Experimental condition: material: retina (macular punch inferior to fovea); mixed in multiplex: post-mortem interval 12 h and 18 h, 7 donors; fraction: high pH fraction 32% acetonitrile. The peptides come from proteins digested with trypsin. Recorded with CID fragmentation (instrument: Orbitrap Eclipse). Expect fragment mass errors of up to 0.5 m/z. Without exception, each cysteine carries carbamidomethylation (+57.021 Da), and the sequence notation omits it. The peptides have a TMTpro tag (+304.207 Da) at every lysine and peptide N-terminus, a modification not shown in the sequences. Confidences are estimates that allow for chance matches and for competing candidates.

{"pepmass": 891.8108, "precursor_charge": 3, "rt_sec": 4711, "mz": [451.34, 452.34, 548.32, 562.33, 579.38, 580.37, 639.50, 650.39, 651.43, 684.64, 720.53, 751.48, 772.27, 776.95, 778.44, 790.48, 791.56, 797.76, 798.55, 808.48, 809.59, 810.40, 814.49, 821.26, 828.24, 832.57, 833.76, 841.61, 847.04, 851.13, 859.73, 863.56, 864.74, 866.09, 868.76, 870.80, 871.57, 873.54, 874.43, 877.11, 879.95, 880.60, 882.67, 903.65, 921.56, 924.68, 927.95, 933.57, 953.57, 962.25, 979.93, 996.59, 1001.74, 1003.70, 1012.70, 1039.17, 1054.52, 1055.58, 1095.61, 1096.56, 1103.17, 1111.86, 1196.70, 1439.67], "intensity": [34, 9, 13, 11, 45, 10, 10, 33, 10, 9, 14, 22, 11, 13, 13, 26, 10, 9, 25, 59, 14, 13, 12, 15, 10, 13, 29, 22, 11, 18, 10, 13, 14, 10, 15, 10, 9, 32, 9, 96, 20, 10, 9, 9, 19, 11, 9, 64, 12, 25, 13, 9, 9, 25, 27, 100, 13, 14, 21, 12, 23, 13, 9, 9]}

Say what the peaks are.
451.34: y1 +K; 579.38: y2 +Q; 650.39: y3 +A; 751.48: y4 +T; 808.48: y5 +G; 921.56: y6 +L; 996.59: b7; 1095.61: b8 +V; 1439.67: b11 +CLA; 720.53: b11 2+; 841.61: b13 2+ +QN; 877.11: b14 2+ +A; 933.57: b15 2+ +L; 962.25: b16 2+ +G; 1012.70: b17 2+ +T; 562.33: y2-NH3; 832.57: b13-H2O 2+; 924.68: b15-H2O 2+; 1003.70: b17-H2O 2+; 1039.17: b18-H2O 2+; 1103.17: b19-H2O 2+; 452.34: y1 isotope; 580.37: y2 isotope; 651.43: y3 isotope; 809.59: y5 isotope; 1096.56: b8 isotope

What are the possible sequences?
{"PSDAGTYVCLAQNALGTAQK": 0.99}

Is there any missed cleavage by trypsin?
No, none.

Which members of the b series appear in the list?
b7, b8, b11, b13, b14, b15, b16 and b17.

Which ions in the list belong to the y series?
y1, y2, y3, y4, y5 and y6.

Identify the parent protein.
Basement membrane-specific heparan sulfate proteoglycan core protein (HSPG2, P98160), residues 3177 to 3196.